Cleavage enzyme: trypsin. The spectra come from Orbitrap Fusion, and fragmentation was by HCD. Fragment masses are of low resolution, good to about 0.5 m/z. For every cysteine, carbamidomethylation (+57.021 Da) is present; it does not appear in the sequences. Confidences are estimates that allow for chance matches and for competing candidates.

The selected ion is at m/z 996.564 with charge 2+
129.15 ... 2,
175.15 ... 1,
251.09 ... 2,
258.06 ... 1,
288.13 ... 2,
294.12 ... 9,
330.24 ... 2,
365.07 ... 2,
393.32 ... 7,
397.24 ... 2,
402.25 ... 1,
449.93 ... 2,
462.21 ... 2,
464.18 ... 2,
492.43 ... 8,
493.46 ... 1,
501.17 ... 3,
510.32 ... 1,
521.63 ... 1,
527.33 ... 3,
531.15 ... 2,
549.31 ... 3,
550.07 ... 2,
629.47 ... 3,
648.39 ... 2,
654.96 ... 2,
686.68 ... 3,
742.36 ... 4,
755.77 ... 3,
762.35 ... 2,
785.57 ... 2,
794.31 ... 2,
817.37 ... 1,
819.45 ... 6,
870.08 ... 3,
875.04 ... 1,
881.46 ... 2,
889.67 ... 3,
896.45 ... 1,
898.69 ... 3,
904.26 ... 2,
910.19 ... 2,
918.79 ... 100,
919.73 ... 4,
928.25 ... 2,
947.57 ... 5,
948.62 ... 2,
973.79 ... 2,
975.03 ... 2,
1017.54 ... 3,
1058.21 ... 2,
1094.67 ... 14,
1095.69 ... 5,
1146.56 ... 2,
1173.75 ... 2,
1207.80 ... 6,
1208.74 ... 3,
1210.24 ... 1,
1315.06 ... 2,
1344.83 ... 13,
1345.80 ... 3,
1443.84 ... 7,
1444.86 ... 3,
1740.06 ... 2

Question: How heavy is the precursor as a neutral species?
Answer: Subtract 1.00728 from the m/z and multiply the result by 2: 1991.113 Da.

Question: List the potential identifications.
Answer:
1. GVPPVVVHLFGAPFITWR: very strong, 99%

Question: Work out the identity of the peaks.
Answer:
ion	m/z
y3	462.21
y6	819.45
y8	947.57
y9	1094.67
y10	1207.80
y11	1344.83
y12	1443.84
y15++	870.08
y16++	918.79
b6	549.31
b9	898.69
b12	1173.75
a2	129.15
a10	1017.54
y8 isotope	948.62
y9 isotope	1095.69
y10 isotope	1208.74
y11 isotope	1345.80
y12 isotope	1444.86

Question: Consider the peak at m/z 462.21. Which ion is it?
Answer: m/z 462.21 is y3: the last 3 residues (TWR), charge 1+.

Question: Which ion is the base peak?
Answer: The peak at m/z 918.79 belongs to y16++, i.e. the last 16 residues (PPVVVHLFGAPFITWR), charge 2+.

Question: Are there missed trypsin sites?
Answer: No.

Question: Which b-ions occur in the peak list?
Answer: b6, b9 and b12.